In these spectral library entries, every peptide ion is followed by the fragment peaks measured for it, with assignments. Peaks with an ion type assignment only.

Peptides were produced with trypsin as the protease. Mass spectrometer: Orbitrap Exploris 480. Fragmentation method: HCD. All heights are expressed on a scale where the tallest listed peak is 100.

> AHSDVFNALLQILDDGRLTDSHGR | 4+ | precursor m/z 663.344
120.08 35 immonium F
175.12 13 y1
242.15 26 internal LQ
386.18 11 b7^2
421.70 30 b8^2
456.24 29 y4
499.76 33 y9^2
510.23 24 b5
557.28 36 y10^2
614.79 38 y11^2
657.30 11 b6
671.33 77 y12^2
727.88 100 y13^2
771.35 34 b7
783.40 53 y14-NH3^2
791.91 97 y14^2
842.38 94 b8
848.44 78 y15^2
904.99 19 y16^2
940.52 12 y17^2
955.47 40 b9
Certainty: almost certain, 99%

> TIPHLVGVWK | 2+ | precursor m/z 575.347
110.07 3 immonium H
129.10 9 y1-H2O
130.09 4 y1-NH3
147.11 10 y1
159.09 8 immonium W
187.15 63 a2
197.13 1 b2-H2O
207.13 4 internal PH-CO
215.14 14 b2
235.12 31 internal PH
251.15 2 internal HL
333.20 10 y2
348.20 5 internal IPH
419.75 34 y7^2
468.28 100 y8^2
489.28 9 y4
504.29 6 internal PHLVG
588.35 14 y5
603.36 18 internal PHLVGV
701.44 33 y6
817.50 1 b8
838.50 13 y7
935.55 43 y8
Certainty: almost certain, 99%